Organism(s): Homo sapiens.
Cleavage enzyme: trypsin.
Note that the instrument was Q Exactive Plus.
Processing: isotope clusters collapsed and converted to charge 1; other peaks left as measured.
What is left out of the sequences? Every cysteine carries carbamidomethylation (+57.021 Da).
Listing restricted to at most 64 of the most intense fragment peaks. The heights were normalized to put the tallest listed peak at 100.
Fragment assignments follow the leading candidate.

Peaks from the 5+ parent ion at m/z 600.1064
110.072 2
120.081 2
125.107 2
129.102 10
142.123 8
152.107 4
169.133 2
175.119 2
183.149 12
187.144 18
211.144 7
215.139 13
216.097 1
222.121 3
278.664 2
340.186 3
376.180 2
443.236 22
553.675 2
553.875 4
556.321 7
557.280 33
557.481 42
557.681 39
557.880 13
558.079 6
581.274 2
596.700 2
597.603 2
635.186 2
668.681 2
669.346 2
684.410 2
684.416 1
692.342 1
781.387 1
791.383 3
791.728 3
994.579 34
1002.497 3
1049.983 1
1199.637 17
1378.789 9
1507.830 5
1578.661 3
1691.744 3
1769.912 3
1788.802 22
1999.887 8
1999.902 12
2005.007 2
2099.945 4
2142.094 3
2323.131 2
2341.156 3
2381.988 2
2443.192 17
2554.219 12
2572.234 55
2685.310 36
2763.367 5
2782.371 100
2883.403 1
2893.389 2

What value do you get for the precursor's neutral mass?
Mass (neutral) 2995.496 Da, computed as (m/z − 1.00728) × 5.

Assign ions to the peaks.
2782.371: y24, 2572.234: y22, 557.481: y24^5 isotope, 557.681: y24^5 2nd isotope, 2685.310: y23, 994.579: y9, 557.280: y24^5, 443.236: y4, 187.144: a2, 2443.192: y21, 557.880: y24^5 3rd isotope, 215.139: b2, 183.149: int(PL-CO), 2554.219: y22-H2O, 1378.789: y12, 556.321: y5, 211.144: int(PL), 1507.830: y13, 1769.912: y15, 791.383: y20+++, 222.121: y4++, 340.186: int(PLE), 596.700: precursor-NH3^5, 668.681: y17+++, 120.081: imm. F, 175.119: y1, 110.072: imm. H, 278.664: y5++, 2883.403: y25, 684.416: y6

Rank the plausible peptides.
#1 LTPLEACAHSFFDELRDPNVKLPNGR	0.99